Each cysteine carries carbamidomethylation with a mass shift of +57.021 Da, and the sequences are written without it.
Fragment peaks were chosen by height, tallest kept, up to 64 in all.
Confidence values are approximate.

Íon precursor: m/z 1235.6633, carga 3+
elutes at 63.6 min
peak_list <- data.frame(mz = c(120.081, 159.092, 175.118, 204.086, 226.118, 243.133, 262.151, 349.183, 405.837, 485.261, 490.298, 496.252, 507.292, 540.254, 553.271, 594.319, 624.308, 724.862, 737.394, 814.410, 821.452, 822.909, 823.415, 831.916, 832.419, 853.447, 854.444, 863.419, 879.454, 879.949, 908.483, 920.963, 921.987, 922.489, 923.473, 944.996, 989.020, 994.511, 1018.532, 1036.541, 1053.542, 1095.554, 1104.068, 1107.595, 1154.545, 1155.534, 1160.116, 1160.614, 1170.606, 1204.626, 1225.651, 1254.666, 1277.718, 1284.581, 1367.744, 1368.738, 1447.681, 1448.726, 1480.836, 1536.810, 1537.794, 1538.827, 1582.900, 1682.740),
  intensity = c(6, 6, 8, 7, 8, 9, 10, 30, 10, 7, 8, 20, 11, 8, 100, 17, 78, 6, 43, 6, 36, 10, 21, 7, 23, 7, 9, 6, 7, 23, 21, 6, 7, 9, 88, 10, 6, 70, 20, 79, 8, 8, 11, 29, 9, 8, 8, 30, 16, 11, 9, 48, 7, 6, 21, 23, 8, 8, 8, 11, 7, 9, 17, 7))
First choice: PAPAGLSGGLSQPAGWQSLLSFTILFLAWLAGFSSR via the M+1 peak - 90%
Formula: C175H263N43O46; Calculated mass: 3702.9562 Da; Share of listed intensity explained: 67%; Cleavages seen: 19 of 35; Observed mass: 3703.968 Da (M+1 peak); Order not shown by the fragments: P1-L6, G8-L10, P13-A14, G15-T23
Annotated peaks:
120.081 immonium F
159.092 immonium W
175.118 y(1)
226.118 internal QP
262.151 y(2)
349.183 y(3)
496.252 y(4)
507.292 b(6)
540.254 internal PAGWQ
553.271 y(5)
594.319 b(7)
624.308 y(6)
737.394 y(7)
821.452 b(10)
908.483 b(11)
923.473 y(8)
994.511 y(9)
1018.532 b(12)-H2O
1036.541 b(12)
1107.595 y(10)
1204.626 b(14)
1254.666 y(11)
1367.744 y(12)
1368.738 y(12) isotope
1480.836 y(13)

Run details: Species: Homo sapiens. Proteins were proteolysed with trypsin. Fragmentation mode: HCD.